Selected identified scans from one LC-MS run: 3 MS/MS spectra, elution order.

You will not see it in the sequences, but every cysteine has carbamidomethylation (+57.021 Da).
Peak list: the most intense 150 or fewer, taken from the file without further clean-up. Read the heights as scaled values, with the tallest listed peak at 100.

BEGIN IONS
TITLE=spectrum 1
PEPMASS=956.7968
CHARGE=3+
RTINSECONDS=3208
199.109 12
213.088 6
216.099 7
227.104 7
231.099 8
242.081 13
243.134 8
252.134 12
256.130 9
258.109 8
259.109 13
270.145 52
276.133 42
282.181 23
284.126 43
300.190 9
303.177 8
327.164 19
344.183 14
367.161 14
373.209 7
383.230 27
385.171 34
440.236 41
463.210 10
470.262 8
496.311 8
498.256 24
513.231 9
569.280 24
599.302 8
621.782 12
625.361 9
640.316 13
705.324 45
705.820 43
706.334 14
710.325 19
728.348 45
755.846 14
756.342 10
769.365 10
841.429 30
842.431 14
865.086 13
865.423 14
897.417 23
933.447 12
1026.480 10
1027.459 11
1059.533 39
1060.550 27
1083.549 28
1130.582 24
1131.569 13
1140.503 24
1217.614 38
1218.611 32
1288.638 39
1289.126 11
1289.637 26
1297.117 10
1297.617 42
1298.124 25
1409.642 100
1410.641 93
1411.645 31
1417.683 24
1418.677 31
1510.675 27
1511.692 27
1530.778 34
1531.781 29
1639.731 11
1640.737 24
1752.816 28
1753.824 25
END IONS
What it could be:
1) FQPGETLTEILETPATNEQEAEHQR (confidence 0.99)
Modified residues: none
Formula: C122H190N34O46
Bonds covered: 13 of 24
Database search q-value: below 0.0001
Taxon: Mus musculus
Order not fixed by the main ion series: F1-Q2, P3-E9, P14-T16, N17-E18, Q24-R25
Assignments:
y2	303.177
y3	440.236
y4	569.280
y5	640.316
y6	769.365
y7	897.417
y9	1140.503
y12	1409.642
y12^2+	705.324
y13	1510.675
y13^2+	755.846
y14	1639.731
y15	1752.816
y16^2+	933.447
y23^2+	1297.117
y23^3+	865.086
b2	276.133
b2-NH3	259.109
internal TPA-H2O	252.134
internal TPA	270.145
internal PGE	284.126
internal ETL	344.183
internal PGET	385.171
internal PGETL	498.256
internal PATNE	513.231
internal PGETLT	599.302
y12^2+ isotope	705.820
y13^2+ isotope	756.342
y23^3+ isotope	865.423
y12 isotope	1410.641
y12 2nd isotope	1411.645
y15 isotope	1753.824

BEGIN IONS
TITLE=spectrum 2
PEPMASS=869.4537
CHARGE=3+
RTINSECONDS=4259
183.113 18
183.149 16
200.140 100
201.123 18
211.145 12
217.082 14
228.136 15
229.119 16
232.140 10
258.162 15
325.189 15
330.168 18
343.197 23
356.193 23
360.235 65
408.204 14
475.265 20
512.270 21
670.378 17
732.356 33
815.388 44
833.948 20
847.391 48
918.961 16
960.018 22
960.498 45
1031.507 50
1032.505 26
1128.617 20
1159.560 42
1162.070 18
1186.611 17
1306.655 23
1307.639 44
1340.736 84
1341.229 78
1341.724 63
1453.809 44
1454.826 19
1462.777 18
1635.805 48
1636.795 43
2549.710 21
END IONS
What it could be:
1) TALGVSELTVTDLFQAIDQEDKGR (confidence 0.90)
Modified residues: none
Formula: C112H184N30O41
Bonds covered: 10 of 23
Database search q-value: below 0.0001
Taxon: Mus musculus
Order not fixed by the main ion series: T1-G4, V5-V10, T11-L13, A16-I17, Q19-E20, G23-R24
Assignments:
y2	232.140
y3	360.235
y4	475.265
y6	732.356
y7	847.391
y9	1031.507
y10	1159.560
y11	1306.655
y14	1635.805
b4	343.197
b4-H2O	325.189
internal SEL	330.168
y9 isotope	1032.505
y14 isotope	1636.795

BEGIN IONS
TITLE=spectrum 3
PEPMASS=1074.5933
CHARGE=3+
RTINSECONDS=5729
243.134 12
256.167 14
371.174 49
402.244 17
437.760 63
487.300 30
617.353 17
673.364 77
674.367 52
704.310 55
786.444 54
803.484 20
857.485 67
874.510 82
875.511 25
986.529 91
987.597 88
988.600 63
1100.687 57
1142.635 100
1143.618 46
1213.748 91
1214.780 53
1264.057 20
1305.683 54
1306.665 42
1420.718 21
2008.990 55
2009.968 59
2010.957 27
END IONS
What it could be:
1) AHTPIVLAALLLPLCFADYGVEALGEQALR (confidence 0.90)
Modified residues: only the fixed ones
Formula: C148H237N37O41S
Bonds covered: 13 of 29
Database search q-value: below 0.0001
Taxon: Mus musculus
Order not fixed by the main ion series: A1-A8, P13-A17, G20-V21, G25-E26, Q27-R30
Assignments:
y4	487.300
y6	673.364
y7	786.444
y8	857.485
y9	986.529
y11	1142.635
y12	1305.683
y13	1420.718
y18	2008.990
b8	803.484
b8^2+	402.244
b9	874.510
b9^2+	437.760
b10	987.597
b11	1100.687
b12	1213.748
internal LAA	256.167
internal PLC	371.174
internal PLCFAD	704.310
y6 isotope	674.367
b9 isotope	875.511
b10 isotope	988.600

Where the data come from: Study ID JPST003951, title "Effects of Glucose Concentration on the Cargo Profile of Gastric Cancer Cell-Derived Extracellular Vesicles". Derived from Mus musculus. Conditions of this sample: strain: GAN-KP gastric cancer cells; material: extracellular vesicles from conditioned medium. Protease used: trypsin. Spectra from Q Exactive.